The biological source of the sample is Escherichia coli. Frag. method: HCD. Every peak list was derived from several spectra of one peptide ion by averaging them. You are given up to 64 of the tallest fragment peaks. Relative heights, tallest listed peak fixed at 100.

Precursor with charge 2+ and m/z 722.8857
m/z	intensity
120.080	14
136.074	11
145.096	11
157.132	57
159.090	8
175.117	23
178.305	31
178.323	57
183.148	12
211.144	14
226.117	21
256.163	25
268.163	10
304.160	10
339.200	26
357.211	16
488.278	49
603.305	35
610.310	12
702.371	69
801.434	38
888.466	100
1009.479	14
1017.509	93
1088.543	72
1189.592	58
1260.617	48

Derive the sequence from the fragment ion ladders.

The precursor ion (m/z 722.8857, charge 2+) has a neutral mass of 1443.757 Da.

The y ladder begins at 19.018 (water plus a proton) and is read from the C-terminus:
y1 175.117: +156.099 = R
y2 304.160: +129.043 = E
y4 488.278: +184.118 = a gap consistent with A + L/I
y5 603.305: +115.027 = D
y6 702.371: +99.066 = V
y7 801.434: +99.063 = V
y8 888.466: +87.032 = S
y9 1017.509: +129.043 = E
y10 1088.543: +71.034 = A
y11 1189.592: +101.049 = T
y12 1260.617: +71.025 = A
Mass difference, last y ion to MH+: 184.15 = an unresolved gap

b ladder (N-terminus first), start = proton (1.007):
b 256.163: +255.156 = a gap consistent with R + V
b 357.211: +101.048 = T

From these steps alone: [gap 184.15]ATAESVVD[gap 184.118]ER.

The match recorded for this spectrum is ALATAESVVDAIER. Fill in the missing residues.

184.15 = AL (calculated 184.121)
184.118 = AI (calculated 184.121)
Peptide mass: 1443.757 Da (calculated).

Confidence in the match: 0.99
Ion assignments: a2 157.132; y1 175.117; b3 256.163; y2 304.160; b4-H2O 339.200; b4 357.211; y4 488.278; y5 603.305; y6 702.371; y7 801.434; y8 888.466; y9 1017.509; y10 1088.543; y11 1189.592; y12 1260.617